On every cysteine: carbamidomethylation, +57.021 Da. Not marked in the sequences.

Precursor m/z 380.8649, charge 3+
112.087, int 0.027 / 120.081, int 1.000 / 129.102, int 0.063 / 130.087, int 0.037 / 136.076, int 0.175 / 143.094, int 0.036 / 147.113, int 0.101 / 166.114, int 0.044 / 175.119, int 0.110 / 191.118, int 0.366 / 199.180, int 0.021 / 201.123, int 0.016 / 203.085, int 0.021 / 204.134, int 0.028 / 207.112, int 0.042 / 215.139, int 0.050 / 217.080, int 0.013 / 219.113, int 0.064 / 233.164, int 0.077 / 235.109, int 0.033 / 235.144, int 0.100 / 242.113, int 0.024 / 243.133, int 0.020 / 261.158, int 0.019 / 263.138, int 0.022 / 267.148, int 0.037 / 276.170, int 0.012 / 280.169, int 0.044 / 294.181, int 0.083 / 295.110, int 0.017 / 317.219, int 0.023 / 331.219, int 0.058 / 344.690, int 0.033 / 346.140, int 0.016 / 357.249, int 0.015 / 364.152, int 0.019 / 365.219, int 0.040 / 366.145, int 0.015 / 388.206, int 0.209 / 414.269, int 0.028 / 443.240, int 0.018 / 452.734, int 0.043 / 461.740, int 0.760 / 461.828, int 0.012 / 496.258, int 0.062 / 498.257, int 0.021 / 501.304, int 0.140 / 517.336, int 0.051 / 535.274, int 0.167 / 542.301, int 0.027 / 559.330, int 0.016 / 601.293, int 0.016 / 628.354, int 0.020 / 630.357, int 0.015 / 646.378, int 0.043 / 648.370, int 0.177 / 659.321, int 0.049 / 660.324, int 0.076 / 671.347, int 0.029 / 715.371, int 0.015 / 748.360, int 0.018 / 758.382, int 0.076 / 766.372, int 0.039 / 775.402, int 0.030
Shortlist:
#1 AFFSEVERR | 99%
Calculated monoisotopic mass: 1139.5724 Da; Bonds covered: 7 of 8; Neutral mass: 1139.573 Da; Order not fixed by the main ion series: V6-E7
Ion assignments: [(112.087, "imm(R-NH3)"), (120.081, "imm(F)"), (166.114, "y2(2+)"), (175.119, "y1"), (191.118, "a2"), (207.112, "int. FS-CO"), (217.080, "int. SE"), (219.113, "b2"), (235.109, "int. FS"), (280.169, "y4(2+)"), (331.219, "y2"), (344.690, "y5(2+)"), (346.140, "int. FSE-H2O"), (364.152, "int. FSE"), (388.206, "y6(2+)"), (443.240, "y3-NH3"), (452.734, "y7-H2O(2+)"), (461.740, "y7(2+)"), (535.274, "y8(2+)"), (542.301, "y4-NH3"), (559.330, "y4"), (671.347, "y5-NH3"), (758.382, "y6-NH3"), (775.402, "y6")]

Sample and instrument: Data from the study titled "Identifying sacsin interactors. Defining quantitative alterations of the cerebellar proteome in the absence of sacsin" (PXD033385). The study covers Homo sapiens and Mus musculus. The proteins had been digested by trypsin. Fragmentation by HCD.